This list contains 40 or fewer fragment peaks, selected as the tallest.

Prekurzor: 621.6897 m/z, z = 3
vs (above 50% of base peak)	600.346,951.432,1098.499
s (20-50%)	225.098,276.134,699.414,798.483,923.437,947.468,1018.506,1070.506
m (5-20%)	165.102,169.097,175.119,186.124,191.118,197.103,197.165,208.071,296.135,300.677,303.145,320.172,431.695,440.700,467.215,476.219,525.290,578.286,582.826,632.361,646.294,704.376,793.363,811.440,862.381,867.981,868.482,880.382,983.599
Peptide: KLTIC(+57.02)TYK(+57.02)VVPLSQR (0.90)
Mods: carbamidomethylation on C5 and carbamidomethylation on K8
Formula: C83H143N23O23S
Monoisotopic mass: 1862.0448 Da
Matched intensity: 31%
Backbone bonds with an ion: 8 of 14
Protein match: Serine-protein kinase ATM (ATM, Q13315)
Protein positions: 2749-2763
Observed mass: 1862.047 Da
Order not shown by the fragments: T3-I4, C5-Y7, P11-Q14
Fragment assignments:
175.12: y1
600.35: y5
300.68: y5++
699.41: y6
798.48: y7
983.60: y8
704.38: y11++
811.44: y13++
867.98: y14++
582.83: b9++
632.36: b10++
476.22: internal-TIC(+57.02)T
868.48: y14++ isotope

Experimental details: The sample is from Homo sapiens. Crosslinking mass spectrometry of purified recombinant human MRE11-RAD50-NBS1 (MRN) complex bound to DNA in the presence of ATM, to support cryo-EM structural models of DNA end sensing. One crosslinked gel sample was injected twice with two stepped collision energy settings. Conditions of this sample: material: purified recombinant MRN complex with ATM and DNA; strain: Expi293F (expression host); treatment: BS3 crosslinking with 80 bp dsDNA, ATP and ATM; extract: in-gel trypsin digest. The digestion used trypsin. The instrument was Orbitrap Exploris 480. The software merged each recognised isotope cluster into one peak at charge 1.